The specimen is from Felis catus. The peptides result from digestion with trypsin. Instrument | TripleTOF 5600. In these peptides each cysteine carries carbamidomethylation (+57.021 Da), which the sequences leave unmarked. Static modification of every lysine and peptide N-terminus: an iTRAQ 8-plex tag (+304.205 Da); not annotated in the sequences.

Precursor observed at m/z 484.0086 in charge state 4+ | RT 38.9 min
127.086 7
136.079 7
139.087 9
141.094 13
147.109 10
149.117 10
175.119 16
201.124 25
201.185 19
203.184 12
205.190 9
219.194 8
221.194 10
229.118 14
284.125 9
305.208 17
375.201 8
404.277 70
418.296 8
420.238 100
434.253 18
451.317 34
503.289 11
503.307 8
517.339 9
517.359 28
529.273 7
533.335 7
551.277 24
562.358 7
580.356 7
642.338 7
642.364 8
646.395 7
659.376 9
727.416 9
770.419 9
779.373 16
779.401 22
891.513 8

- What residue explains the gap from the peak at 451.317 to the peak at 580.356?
  For a gap of 129.039, the match is glutamate (E), with residue mass 129.043.

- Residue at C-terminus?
  It is lysine (K).

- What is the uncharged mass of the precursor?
  That works out to 1932.005 Da: (m/z − 1.00728) × 4.

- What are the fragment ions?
  451.317 y1, 580.356 y2, 727.416 y3, 420.238 b1, 551.277 b2, 779.401 b4, 562.358 y2-18

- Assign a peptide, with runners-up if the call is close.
  DMIDLEANFEK
Confidence: almost certain